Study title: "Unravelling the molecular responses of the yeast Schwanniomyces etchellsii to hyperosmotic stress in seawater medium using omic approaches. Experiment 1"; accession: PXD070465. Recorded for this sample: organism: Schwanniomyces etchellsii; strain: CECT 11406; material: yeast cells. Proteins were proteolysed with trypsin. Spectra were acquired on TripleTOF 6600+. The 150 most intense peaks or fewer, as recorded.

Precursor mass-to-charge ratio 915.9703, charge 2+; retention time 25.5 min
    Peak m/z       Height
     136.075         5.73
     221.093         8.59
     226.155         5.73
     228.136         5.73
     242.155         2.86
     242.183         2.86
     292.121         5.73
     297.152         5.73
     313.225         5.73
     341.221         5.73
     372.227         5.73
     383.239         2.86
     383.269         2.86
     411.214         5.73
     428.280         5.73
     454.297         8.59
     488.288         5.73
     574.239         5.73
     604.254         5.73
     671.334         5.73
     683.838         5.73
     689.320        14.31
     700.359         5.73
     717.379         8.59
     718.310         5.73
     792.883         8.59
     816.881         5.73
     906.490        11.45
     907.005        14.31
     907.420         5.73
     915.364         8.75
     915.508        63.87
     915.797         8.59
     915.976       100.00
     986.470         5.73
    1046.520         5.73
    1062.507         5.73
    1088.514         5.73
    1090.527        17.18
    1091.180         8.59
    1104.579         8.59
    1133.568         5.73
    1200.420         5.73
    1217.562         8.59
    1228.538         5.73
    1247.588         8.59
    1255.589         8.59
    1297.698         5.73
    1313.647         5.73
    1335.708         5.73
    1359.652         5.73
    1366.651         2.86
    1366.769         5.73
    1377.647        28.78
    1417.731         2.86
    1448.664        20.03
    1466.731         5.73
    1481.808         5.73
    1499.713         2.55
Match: VGLLAPM[Oxidation]SSEINDPIMK
Reliability: strong, 90%
PTMs: oxidation on M7; Monoisotopic mass: 1829.9267 Da; Precursor neutral mass: 1829.926 Da; Order not fixed by the main ion series: V1-L4, P6-M7, S9-D13, P14-K17
Interpreted peaks:
- 242.183: a3+
- 383.269: b4+
- 454.297: b5+
- 488.288: y4+
- 689.320: y12++
- 1046.520: y9+
- 1133.568: y10+
- 1313.647: y12-CH4SO+
- 1359.652: y12-H2O+
- 1377.647: y12+
- 1448.664: y13+